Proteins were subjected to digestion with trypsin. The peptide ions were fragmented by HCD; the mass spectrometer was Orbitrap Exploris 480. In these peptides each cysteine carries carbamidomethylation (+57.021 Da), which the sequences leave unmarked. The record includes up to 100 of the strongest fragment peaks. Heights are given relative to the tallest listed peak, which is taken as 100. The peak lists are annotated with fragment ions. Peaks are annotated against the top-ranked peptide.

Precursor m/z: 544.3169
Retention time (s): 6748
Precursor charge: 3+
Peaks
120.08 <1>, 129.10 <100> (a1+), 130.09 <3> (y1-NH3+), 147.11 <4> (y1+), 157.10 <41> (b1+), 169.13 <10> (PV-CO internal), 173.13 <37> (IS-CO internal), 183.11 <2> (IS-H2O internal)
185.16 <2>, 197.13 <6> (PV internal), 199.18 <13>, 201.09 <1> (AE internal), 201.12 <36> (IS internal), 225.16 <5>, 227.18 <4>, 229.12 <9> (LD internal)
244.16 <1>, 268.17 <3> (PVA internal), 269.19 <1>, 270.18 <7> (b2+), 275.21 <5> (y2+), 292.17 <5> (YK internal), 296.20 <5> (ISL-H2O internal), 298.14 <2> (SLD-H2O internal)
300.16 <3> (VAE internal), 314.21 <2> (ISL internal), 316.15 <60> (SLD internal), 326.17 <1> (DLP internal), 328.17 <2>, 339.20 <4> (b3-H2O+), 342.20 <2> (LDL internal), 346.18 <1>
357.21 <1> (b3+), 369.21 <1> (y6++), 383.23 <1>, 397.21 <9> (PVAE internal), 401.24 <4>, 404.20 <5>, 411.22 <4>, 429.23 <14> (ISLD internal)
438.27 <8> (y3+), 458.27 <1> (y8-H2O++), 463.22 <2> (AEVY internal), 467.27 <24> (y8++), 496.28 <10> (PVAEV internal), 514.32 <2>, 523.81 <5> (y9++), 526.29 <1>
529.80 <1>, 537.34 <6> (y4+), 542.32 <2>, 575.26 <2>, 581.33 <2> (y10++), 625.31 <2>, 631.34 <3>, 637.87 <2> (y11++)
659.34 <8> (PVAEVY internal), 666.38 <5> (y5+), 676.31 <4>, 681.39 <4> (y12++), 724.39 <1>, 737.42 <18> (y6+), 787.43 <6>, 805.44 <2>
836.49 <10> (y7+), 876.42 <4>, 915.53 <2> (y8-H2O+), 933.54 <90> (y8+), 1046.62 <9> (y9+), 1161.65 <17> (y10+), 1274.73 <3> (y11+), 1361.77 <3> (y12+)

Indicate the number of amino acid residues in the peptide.
Residue count: 14.

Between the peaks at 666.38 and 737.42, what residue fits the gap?
A gap of 71.04 fits alanine (A), residue mass 71.04.

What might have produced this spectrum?
(carb)-IISLDLPVAEVYKK [90%]

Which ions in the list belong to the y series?
y1, y2, y3, y4, y5, y6, y7, y8, y9, y10, y11 and y12.

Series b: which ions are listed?
b1, b2 and b3.

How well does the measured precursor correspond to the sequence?
Compared with the calculated m/z (544.3187), the error amounts to -3.2 ppm.

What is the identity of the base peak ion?
You are looking at a1+ at m/z 129.10, which corresponds to the first residue (I), charge 1+, minus CO.